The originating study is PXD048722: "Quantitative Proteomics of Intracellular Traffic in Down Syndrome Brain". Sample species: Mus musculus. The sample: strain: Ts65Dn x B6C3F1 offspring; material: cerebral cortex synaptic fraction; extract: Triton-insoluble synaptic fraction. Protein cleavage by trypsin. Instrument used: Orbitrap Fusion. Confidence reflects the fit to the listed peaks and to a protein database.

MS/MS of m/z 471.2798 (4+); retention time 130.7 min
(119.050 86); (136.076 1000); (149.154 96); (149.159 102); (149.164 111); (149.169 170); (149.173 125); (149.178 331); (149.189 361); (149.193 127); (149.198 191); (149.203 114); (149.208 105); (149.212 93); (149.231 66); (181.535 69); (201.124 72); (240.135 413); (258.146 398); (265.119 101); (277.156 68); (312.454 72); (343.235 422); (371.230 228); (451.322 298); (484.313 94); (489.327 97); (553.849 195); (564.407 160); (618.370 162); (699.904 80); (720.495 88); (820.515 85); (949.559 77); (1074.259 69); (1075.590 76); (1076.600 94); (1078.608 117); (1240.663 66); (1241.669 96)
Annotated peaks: 136.076: immonium Y | 201.124: b2 | 240.135: b3-H2O | 258.146: b3 | 277.156: internal IY | 343.235: a4 | 371.230: b4 | 451.322: y1 | 484.313: b5 | 489.327: y6²⁺ | 553.849: y7²⁺ | 564.407: y2 | 618.370: y8²⁺ | 699.904: y9²⁺ | 720.495: y4
Best candidate: ISGLIYEETRGVLK[TMTpro]
Conf.: 99%
Modified residues: a TMTpro tag on K14
Formula: C79[13C]7H145N19[15N]2O25
Calculated monoisotopic mass: 1881.0896 Da
Share of listed intensity explained: 56%